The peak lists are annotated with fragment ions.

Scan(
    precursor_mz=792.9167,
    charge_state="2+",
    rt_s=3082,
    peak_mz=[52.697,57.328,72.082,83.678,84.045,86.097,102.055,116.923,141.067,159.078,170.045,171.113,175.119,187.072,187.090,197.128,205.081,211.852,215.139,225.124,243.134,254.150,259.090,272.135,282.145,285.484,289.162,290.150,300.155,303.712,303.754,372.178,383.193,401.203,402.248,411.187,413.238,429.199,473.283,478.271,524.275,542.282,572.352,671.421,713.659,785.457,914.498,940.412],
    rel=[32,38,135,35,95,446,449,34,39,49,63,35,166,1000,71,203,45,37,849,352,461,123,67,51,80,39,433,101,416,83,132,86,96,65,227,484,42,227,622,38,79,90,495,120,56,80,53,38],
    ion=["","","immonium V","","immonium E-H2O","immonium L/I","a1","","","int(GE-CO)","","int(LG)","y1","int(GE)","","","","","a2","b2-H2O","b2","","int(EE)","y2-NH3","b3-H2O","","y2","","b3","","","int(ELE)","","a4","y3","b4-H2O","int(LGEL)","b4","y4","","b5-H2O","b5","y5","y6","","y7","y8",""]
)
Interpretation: ELGELEENVVAINR, probability 0.99
Elemental formula: C67H113N19O25
Theoretical neutral mass: 1583.8155 Da
Mass error: +2.1 ppm
Intensity explained: 86%
Bonds covered: 12 of 13
Species: Fructobacillus tropaeoli
Residues whose order the peaks leave open: E1-L2

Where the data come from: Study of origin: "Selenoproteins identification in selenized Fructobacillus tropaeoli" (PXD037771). Sample source (organism): Fructobacillus tropaeoli. Proteins were cut into peptides with trypsin. Note that the data were acquired on Q Exactive HF with HCD fragmentation.